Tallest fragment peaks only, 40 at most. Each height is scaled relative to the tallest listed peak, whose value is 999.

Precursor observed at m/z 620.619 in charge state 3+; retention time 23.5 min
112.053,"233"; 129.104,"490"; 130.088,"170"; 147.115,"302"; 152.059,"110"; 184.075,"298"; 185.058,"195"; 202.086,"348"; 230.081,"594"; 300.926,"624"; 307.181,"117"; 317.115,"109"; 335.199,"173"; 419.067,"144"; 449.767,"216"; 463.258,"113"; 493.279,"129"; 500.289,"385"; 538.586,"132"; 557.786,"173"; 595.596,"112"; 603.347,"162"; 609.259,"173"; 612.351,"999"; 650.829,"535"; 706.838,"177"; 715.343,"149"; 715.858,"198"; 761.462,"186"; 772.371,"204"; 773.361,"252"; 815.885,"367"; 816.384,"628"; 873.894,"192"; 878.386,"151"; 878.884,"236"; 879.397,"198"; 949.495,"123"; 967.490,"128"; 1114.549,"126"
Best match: NDSNEWEQHKEQSTK (confidence 99%)
Chemical formula: C76H114N24O31
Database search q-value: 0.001
Measured neutral mass: 1858.835 Da
Order not fixed by the main ion series: N1-D2, E7-E11, S13-T14
Assignments: 147.12 = y1; 335.20 = y3; 463.26 = y4; 557.79 = y9^2; 650.83 = y10^2; 715.34 = y11^2; 772.37 = y12^2; 815.89 = y13^2; 230.08 = b2; 317.12 = b3; 129.10 = y1-H2O; 130.09 = y1-NH3; 706.84 = y11-NH3^2; 202.09 = a2; 816.38 = y13^2 13C

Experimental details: Experimental condition: material: bacterial cells; medium: meat simulation medium; time: exponential growth phase. The proteins were cleaved with trypsin. MS/MS on Q Exactive HF-X, fragmentation by HCD.